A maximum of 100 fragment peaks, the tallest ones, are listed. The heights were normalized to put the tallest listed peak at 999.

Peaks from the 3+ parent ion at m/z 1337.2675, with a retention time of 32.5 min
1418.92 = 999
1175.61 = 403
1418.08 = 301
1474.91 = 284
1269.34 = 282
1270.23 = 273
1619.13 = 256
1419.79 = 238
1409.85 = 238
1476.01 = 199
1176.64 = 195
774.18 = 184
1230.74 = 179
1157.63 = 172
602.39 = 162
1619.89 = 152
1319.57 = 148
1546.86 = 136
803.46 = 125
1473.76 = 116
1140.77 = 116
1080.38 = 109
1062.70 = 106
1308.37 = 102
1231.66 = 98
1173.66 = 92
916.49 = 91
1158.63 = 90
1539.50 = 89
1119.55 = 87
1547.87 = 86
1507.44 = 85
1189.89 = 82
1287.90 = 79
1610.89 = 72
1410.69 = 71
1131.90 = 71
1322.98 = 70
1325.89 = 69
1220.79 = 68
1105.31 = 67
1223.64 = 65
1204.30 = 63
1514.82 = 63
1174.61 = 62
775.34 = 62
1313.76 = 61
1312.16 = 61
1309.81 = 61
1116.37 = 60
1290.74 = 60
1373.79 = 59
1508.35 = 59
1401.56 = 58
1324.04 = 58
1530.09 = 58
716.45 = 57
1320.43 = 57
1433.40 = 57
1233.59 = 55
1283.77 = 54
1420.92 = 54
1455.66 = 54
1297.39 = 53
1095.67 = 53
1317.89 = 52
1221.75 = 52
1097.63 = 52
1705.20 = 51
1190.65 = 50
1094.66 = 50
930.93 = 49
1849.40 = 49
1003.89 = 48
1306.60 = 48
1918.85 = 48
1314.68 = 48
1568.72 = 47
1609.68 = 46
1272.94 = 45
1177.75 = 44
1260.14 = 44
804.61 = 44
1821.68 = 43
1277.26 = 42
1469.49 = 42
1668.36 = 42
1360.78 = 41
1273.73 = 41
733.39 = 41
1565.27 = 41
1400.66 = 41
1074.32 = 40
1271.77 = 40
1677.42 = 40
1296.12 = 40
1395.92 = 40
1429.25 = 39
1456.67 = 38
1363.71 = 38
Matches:
- SLLESEDC[+57.0215]KLPSNPC[+57.0215]ATTNAC[+57.0215]DKSTGPC[+57.0215]ISNPC[+57.0215]GLR: firm, 99%
Mods: carbamidomethylation on C8, carbamidomethylation on C15, carbamidomethylation on C21, carbamidomethylation on C28 and carbamidomethylation on C33 | Molecular formula: C160H265N49O61S5 | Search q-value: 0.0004 | Protein: Keratin, type I cuticular Ha3-I (KRT33A, O76009) | Organism: Homo sapiens | Observed mass: 4008.781 Da | Order not fixed by the main ion series: L2-E4, S5-D7, C8-K9, P11-N13, T17-D22, K23-T25, P27-I29, P32-R36
What each peak is: 602.39 [y5]; 716.45 [y6]; 774.18 [y14^2+]; 803.46 [y7]; 804.61 [y7 iso1]; 916.49 [y8 or b8-H2O]; 1105.31 [y20^2+]; 1140.77 [y21^2+]; 1157.63 [b10-H2O]; 1173.66 [y10]; 1174.61 [y10 iso1]; 1175.61 [b10]; 1176.64 [b10 iso1]; 1189.89 [y32^3+]; 1220.79 [y22^2+]; 1230.74 [y11]; 1231.66 [y11 iso1]; 1269.34 [y23^2+]; 1308.37 [y35^3+]; 1313.76 [y12-H2O]; 1418.08 [y26^2+]; 1473.76 [b13]; 1474.91 [y27^2+]; 1546.86 [y14]; 1619.13 [y29^2+]

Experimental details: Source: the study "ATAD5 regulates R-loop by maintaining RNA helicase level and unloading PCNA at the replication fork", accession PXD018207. Taxonomy: Homo sapiens. The sample: strain: HEK293T; material: nuclear extract; extract: Strep-Tactin pull-down. Digest: trypsin. These are CID spectra acquired on Orbitrap Fusion Lumos. Expect fragment mass errors of up to 0.5 m/z.